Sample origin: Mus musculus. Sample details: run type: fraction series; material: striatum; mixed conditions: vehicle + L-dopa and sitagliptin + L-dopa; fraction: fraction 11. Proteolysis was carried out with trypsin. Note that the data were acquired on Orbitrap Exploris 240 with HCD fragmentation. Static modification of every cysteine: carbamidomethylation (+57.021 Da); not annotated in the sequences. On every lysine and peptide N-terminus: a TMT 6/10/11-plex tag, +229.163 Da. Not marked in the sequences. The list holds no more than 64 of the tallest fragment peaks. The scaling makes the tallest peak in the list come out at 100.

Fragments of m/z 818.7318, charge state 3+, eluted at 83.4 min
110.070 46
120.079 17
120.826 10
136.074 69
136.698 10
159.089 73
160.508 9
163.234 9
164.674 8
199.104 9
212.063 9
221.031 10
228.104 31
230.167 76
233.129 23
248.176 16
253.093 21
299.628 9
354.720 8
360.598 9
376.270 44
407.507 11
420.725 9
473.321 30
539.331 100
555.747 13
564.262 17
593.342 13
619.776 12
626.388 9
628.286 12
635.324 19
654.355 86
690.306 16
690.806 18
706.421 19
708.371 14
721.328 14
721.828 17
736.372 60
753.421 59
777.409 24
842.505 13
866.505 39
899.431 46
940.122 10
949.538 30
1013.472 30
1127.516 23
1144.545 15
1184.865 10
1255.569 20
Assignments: 376.27 = y1; 539.33 = y2; 654.36 = y3; 753.42 = y4; 866.51 = y5; 635.32 = b4; 736.37 = b5; 899.43 = b6; 1013.47 = b7; 1127.52 = b8; 1255.57 = b9; 949.54 = y6-CH4SO; 708.37 = a5; 120.08 = imm(F); 136.07 = imm(Y); 159.09 = imm(W); 230.17 = cleaved tag
Putative peptide: FNSGTYNNQWM[Oxidation]IVDYK
Conf.: confident
Calculated mass: 2453.2091 Da
Mass error: -14.5 ppm
Explained intensity: 61%
Bond coverage: 11 of 15
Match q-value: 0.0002
From protein: Putative phospholipase B-like 2 (Plbd2, Q3TCN2)
Position in protein: 374-389
Organism: Mus musculus
Observed mass: 2453.174 Da
Order not fixed by the main ion series: F1-G4, W10-M11